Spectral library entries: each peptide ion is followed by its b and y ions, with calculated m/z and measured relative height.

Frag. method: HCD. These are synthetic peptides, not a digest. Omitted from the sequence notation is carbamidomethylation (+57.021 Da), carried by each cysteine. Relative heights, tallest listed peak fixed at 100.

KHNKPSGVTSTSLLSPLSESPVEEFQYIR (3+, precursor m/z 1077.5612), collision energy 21
m/z:769.420 ab:100 id:b15²⁺
m/z:847.425 ab:57 id:y14²⁺
m/z:1026.042 ab:52 id:b20²⁺
m/z:725.904 ab:52 id:b14²⁺
m/z:1180.600 ab:50 id:y9
m/z:726.393 ab:43 id:y5
m/z:982.526 ab:38 id:b19²⁺
m/z:1693.843 ab:29 id:y14
m/z:1267.632 ab:27 id:y10
m/z:874.489 ab:23 id:b17²⁺
m/z:918.005 ab:21 id:b18²⁺
m/z:1537.833 ab:21 id:b15
m/z:890.941 ab:20 id:y15²⁺
m/z:1483.706 ab:19 id:y12
m/z:669.362 ab:15 id:b13²⁺
m/z:1396.674 ab:12 id:y11
m/z:1780.875 ab:12 id:y15
m/z:1124.103 ab:11 id:b22²⁺
m/z:817.947 ab:11 id:b16²⁺
m/z:1450.801 ab:10 id:b14
m/z:984.479 ab:9 id:y7
m/z:175.119 ab:9 id:y1
m/z:1083.547 ab:8 id:y8
m/z:855.436 ab:8 id:y6
m/z:1528.782 ab:7 id:b28²⁺
m/z:612.820 ab:7 id:b12²⁺
m/z:508.299 ab:7 id:b4

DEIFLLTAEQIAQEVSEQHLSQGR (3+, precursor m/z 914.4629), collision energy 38
m/z:245.077 ab:100 id:b2
m/z:358.161 ab:77 id:b3
m/z:1041.507 ab:39 id:y9
m/z:1468.714 ab:37 id:y13
m/z:447.231 ab:32 id:y4
m/z:1140.576 ab:30 id:y10
m/z:505.229 ab:27 id:b4
m/z:1269.618 ab:26 id:y11
m/z:1397.677 ab:21 id:y12
m/z:697.374 ab:16 id:y6
m/z:560.315 ab:16 id:y5
m/z:825.433 ab:15 id:y7
m/z:175.119 ab:14 id:y1
m/z:1581.798 ab:12 id:y14
m/z:618.313 ab:12 id:b5
m/z:360.199 ab:11 id:y3
m/z:734.861 ab:11 id:y13²⁺
m/z:954.475 ab:10 id:y8
m/z:232.140 ab:10 id:y2
m/z:955.472 ab:7 id:y17²⁺
m/z:791.403 ab:6 id:y14²⁺

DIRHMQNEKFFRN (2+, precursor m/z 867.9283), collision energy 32
m/z:810.415 ab:100 id:y12²⁺
m/z:801.902 ab:49 id:b12²⁺
m/z:753.873 ab:11 id:y11²⁺
m/z:385.219 ab:8 id:b3
m/z:1024.463 ab:7 id:b8
m/z:1350.637 ab:6 id:y10
m/z:711.394 ab:5 id:y5
m/z:675.822 ab:5 id:y10²⁺
m/z:650.317 ab:5 id:b10²⁺
m/z:1213.578 ab:4 id:y9
m/z:840.436 ab:3 id:y6
m/z:1152.558 ab:3 id:b9
m/z:576.783 ab:3 id:b9²⁺
m/z:723.851 ab:3 id:b11²⁺
m/z:583.299 ab:3 id:y4
m/z:512.735 ab:2 id:b8²⁺
m/z:954.479 ab:2 id:y7
m/z:436.230 ab:2 id:y3